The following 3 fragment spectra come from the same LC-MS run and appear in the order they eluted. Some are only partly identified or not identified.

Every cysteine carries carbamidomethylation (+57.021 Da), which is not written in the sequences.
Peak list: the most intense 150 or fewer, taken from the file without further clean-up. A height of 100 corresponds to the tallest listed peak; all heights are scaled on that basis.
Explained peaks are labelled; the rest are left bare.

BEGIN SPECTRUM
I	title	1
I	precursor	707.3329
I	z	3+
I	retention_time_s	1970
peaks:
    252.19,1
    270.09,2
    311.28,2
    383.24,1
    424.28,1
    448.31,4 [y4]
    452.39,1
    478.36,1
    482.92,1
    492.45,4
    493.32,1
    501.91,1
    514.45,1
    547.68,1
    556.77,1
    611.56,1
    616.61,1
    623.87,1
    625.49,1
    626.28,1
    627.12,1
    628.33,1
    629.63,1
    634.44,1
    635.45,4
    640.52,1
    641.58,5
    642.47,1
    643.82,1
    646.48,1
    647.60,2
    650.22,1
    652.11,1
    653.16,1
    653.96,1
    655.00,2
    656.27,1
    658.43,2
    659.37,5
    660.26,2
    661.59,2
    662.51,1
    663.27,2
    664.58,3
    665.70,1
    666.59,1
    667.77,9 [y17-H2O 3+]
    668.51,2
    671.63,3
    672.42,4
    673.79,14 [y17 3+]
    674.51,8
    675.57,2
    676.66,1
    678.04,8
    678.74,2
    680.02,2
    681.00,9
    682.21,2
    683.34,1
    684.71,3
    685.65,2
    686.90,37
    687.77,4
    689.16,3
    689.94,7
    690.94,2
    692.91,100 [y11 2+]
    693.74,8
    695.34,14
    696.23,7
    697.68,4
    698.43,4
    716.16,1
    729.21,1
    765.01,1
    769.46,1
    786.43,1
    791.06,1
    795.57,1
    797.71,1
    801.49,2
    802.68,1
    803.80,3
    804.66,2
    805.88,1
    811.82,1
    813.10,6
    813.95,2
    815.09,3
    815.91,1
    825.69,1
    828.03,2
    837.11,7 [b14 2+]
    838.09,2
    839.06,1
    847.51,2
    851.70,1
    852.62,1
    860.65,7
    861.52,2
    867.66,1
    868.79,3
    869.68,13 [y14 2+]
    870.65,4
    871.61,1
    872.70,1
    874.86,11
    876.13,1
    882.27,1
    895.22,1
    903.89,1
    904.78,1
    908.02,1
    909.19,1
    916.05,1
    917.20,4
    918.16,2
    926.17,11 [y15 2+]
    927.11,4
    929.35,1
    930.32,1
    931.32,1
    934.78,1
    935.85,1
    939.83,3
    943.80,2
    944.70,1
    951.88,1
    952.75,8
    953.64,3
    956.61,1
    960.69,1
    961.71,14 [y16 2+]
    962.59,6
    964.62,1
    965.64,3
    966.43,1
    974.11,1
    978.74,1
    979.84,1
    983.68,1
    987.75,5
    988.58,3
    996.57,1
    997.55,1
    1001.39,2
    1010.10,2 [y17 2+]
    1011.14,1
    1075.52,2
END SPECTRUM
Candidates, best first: {"TPALISDYKEYHTDTTVK and a calcium ion in place of two protons (+37.947 Da), position not fixed by the fragments": "90%"}
Source protein: DNA topoisomerase 2-beta (TOP2B, Q02880); Protein's organism: Homo sapiens; Neutral mass: 2118.977 Da

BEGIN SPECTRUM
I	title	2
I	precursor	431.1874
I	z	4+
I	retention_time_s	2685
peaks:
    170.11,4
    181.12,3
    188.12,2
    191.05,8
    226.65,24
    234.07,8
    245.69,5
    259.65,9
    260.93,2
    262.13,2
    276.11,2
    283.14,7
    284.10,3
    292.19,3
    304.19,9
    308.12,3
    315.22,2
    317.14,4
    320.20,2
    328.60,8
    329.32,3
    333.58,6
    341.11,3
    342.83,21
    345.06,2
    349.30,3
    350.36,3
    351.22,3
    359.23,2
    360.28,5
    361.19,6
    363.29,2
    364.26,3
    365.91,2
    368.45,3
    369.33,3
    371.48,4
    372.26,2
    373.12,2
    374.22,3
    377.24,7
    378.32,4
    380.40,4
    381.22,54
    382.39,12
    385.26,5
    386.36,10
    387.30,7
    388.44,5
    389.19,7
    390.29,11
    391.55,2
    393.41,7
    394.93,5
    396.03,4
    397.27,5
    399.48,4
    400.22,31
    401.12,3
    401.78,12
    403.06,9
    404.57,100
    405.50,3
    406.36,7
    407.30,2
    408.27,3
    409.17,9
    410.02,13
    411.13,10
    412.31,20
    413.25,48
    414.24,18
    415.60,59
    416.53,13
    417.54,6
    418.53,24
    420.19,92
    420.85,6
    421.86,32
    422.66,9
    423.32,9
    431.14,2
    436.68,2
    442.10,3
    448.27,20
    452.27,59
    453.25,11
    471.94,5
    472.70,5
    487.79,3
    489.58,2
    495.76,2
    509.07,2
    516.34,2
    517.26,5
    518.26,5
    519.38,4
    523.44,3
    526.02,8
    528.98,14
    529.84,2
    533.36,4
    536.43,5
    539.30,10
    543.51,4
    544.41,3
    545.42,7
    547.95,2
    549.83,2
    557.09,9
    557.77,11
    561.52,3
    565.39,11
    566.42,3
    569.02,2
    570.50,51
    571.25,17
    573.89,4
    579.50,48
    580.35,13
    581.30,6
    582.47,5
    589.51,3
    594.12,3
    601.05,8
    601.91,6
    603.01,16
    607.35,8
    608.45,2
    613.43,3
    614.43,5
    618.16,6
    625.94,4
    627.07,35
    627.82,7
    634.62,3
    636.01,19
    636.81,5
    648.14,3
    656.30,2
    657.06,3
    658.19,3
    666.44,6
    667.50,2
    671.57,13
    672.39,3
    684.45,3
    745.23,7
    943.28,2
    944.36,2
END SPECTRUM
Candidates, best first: none found
Neutral mass: 1720.720 Da

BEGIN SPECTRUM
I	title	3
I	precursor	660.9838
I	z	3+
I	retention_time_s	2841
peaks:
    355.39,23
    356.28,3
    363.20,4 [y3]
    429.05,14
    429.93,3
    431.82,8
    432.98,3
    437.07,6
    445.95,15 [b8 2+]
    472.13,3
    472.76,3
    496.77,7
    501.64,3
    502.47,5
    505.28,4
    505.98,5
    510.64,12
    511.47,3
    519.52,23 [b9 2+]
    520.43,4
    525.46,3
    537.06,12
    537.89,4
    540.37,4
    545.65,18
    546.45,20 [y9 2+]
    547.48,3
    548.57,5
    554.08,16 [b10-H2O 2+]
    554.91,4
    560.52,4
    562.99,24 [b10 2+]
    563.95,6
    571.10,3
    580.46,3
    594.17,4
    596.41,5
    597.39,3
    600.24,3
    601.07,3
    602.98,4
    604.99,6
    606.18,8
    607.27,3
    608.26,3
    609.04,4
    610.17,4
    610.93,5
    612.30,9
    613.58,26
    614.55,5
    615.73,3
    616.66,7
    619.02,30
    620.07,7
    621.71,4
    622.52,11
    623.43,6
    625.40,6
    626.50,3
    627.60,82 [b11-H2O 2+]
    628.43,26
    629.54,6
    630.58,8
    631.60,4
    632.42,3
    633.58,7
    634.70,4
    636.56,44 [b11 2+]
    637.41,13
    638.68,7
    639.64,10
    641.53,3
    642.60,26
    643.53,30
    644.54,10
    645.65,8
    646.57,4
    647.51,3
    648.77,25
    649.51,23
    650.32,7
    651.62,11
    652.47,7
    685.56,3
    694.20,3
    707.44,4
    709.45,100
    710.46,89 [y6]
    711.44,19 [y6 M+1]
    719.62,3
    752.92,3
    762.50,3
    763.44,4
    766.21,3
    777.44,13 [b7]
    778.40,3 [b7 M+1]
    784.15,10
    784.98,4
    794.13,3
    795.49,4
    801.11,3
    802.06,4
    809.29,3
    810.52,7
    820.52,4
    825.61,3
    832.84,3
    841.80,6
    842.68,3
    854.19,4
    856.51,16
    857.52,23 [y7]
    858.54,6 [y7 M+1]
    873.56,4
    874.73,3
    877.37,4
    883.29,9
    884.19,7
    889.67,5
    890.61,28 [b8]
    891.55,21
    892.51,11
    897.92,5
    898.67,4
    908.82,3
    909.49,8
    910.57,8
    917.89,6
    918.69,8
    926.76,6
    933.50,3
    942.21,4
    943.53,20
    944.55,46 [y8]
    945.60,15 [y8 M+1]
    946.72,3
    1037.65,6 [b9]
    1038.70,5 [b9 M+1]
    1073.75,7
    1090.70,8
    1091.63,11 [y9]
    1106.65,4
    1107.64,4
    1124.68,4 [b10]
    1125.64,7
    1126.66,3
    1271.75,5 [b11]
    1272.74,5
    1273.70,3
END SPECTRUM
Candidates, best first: {"KSQDFGNLFSFPSYSQ[+0.9840]K": "45%", "KSQDFGN[+0.9840]LFSFPSYSQK": "15%"}
These differ only in where the modification sits.
Neutral mass: 1979.930 Da

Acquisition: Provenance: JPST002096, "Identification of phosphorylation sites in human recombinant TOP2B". Organism of origin: Homo sapiens. The study asks how ERK1 and ERK2 regulate TOP2B during immediate early gene transcription. Recombinant deubiquitinated human TOP2B purified from HEK293 cells was phosphorylated in vitro by ERK1 or ERK2 forms, or given kinase storage buffer only, and the TOP2B gel band was analysed to map phosphorylation sites. In vitro kinase assay, SDS-PAGE, TOP2B band excised; in-gel reduction (TCEP), alkylation (iodoacetamide), trypsin digestion; nano C18 LC, 60 min gradient; LTQ-Orbitrap Velos Pro, positive mode, top-10 data-dependent CID; Mascot phosphosite search. Sample details: strain: HEK293 (protein source); material: recombinant deubiquitinated TOP2B protein, gel band; method: nano C18 LC-MS/MS, LTQ-Orbitrap Velos Pro, CID top-10. The protease here was trypsin. Fragmentation technique: CID. Fragments were measured at unit resolution, so match them within 0.5 m/z.